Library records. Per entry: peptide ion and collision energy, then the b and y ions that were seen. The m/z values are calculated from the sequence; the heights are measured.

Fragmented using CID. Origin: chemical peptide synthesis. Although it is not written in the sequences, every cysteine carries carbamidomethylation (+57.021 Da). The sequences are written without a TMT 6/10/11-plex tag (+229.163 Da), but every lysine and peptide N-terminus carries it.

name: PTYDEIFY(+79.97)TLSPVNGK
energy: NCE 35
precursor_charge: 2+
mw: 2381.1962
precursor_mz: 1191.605
ms2:
  - [376.276, 32, "y(1)"]
  - [428.271, 7, "b(2)"]
  - [433.297, 21, "y(2)"]
  - [547.340, 18, "y(3)"]
  - [591.334, 12, "b(3)"]
  - [644.331, 1, "y(9)^2"]
  - [646.409, 36, "y(4)"]
  - [706.361, 80, "b(4)"]
  - [717.865, 3, "y(10)^2"]
  - [743.461, 100, "y(5)"]
  - [774.407, 3, "y(11)^2"]
  - [830.493, 41, "y(6)"]
  - [835.404, 47, "b(5)"]
  - [838.929, 10, "y(12)^2"]
  - [896.442, 2, "y(13)^2"]
  - [943.577, 20, "y(7)"]
  - [948.488, 53, "b(6)"]
  - [977.974, 8, "y(14)^2"]
  - [1028.498, 10, "y(15)^2"]
  - [1044.625, 44, "y(8)"]
  - [1095.556, 55, "b(7)"]
  - [1287.655, 20, "y(9)"]
  - [1338.586, 21, "b(8)"]
  - [1434.723, 30, "y(10)"]
  - [1439.633, 12, "b(9)"]
  - [1547.807, 17, "y(11)"]
  - [1552.717, 20, "b(10)"]
  - [1639.749, 21, "b(11)"]
  - [1676.850, 15, "y(12)"]
  - [1736.802, 25, "b(12)"]
  - [1791.877, 8, "y(13)"]
  - [1835.871, 6, "b(13)"]
  - [1949.914, 5, "b(14)"]
  - [1954.940, 4, "y(14)"]

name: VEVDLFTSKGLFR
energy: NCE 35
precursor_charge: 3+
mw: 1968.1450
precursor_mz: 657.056
ms2:
  - [322.187, 2, "y(2)"]
  - [329.239, 7, "b(1)"]
  - [425.279, 1, "y(5)^2"]
  - [435.271, 2, "y(3)"]
  - [458.281, 11, "b(2)"]
  - [468.795, 5, "y(6)^2"]
  - [492.293, 4, "y(4)"]
  - [519.319, 5, "y(7)^2"]
  - [557.350, 10, "b(3)"]
  - [592.853, 11, "y(8)^2"]
  - [649.395, 100, "y(9)^2"]
  - [672.377, 68, "b(4)"]
  - [706.909, 6, "y(10)^2"]
  - [739.437, 12, "b(9)^2"]
  - [756.443, 15, "y(11)^2"]
  - [767.948, 18, "b(10)^2"]
  - [785.461, 21, "b(5)"]
  - [820.964, 15, "y(12)^2"]
  - [824.490, 29, "b(11)^2"]
  - [849.551, 5, "y(5)"]
  - [898.024, 39, "b(12)^2"]
  - [932.529, 7, "b(6)"]
  - [936.583, 4, "y(6)"]
  - [1033.577, 1, "b(7)"]
  - [1037.630, 5, "y(7)"]
  - [1184.699, 1, "y(8)"]

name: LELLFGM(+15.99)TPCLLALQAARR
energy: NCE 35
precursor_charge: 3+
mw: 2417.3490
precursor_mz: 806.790
ms2:
  - [472.297, 1, "b(2)"]
  - [585.381, 1, "b(3)"]
  - [634.866, 2, "y(11)^2"]
  - [698.465, 2, "b(4)"]
  - [785.474, 100, "y(7)"]
  - [787.419, 1, "y(14)^2"]
  - [860.953, 1, "y(15)^2"]
  - [974.037, 1, "y(17)^2"]
  - [1038.558, 1, "y(18)^2"]
  - [1122.626, 2, "b(18)^2"]

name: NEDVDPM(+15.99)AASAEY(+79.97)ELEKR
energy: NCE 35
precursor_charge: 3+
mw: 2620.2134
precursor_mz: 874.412
ms2:
  - [266.692, 5, "y(2)^2"]
  - [331.213, 1, "y(3)^2"]
  - [344.213, 2, "b(1)"]
  - [387.755, 3, "y(4)^2"]
  - [452.277, 1, "y(5)^2"]
  - [473.256, 5, "b(2)"]
  - [532.377, 4, "y(2)"]
  - [573.792, 4, "y(6)^2"]
  - [588.283, 20, "b(3)"]
  - [661.419, 2, "y(3)"]
  - [687.351, 5, "b(4)"]
  - [717.347, 10, "y(9)^2"]
  - [752.866, 6, "y(10)^2"]
  - [774.503, 4, "y(4)"]
  - [788.385, 7, "y(11)^2"]
  - [802.378, 100, "b(5)"]
  - [861.902, 14, "y(12)^2"]
  - [903.546, 2, "y(5)"]
  - [910.429, 71, "y(13)^2"]
  - [967.942, 1, "y(14)^2"]
  - [1017.476, 13, "y(15)^2"]
  - [1046.466, 2, "b(7)"]
  - [1074.990, 3, "y(16)^2"]
  - [1117.503, 3, "b(8)"]
  - [1139.511, 2, "y(17)^2"]
  - [1146.576, 2, "y(6)"]
  - [1188.540, 4, "b(9)"]
  - [1224.058, 7, "b(17)^2"]
  - [1275.618, 4, "y(7)"]
  - [1346.656, 2, "y(8)"]
  - [1433.688, 2, "y(9)"]
  - [1475.652, 1, "b(12)"]
  - [1504.725, 1, "y(10)"]
  - [1575.762, 2, "y(11)"]

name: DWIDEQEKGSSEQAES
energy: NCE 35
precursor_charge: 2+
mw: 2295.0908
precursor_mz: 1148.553
ms2:
  - [345.197, 16, "b(1)"]
  - [531.276, 15, "b(2)"]
  - [644.361, 15, "b(3)"]
  - [751.898, 19, "b(8)^2"]
  - [759.387, 98, "b(4)"]
  - [780.409, 11, "b(9)^2"]
  - [794.316, 2, "y(8)"]
  - [823.925, 18, "b(10)^2"]
  - [867.441, 13, "b(11)^2"]
  - [883.418, 3, "y(14)^2"]
  - [888.430, 25, "b(5)"]
  - [931.962, 35, "b(12)^2"]
  - [976.458, 4, "y(15)^2"]
  - [995.992, 93, "b(13)^2"]
  - [1016.489, 19, "b(6)"]
  - [1031.510, 41, "b(14)^2"]
  - [1096.031, 100, "b(15)^2"]
  - [1151.574, 3, "y(9)"]
  - [1280.617, 9, "y(10)"]
  - [1408.675, 9, "y(11)"]
  - [1502.789, 15, "b(8)"]
  - [1537.718, 44, "y(12)"]
  - [1559.811, 3, "b(9)"]
  - [1646.843, 4, "b(10)"]
  - [1652.745, 13, "y(13)"]
  - [1733.875, 1, "b(11)"]
  - [1765.829, 3, "y(14)"]
  - [1862.917, 2, "b(12)"]
  - [1951.908, 18, "y(15)"]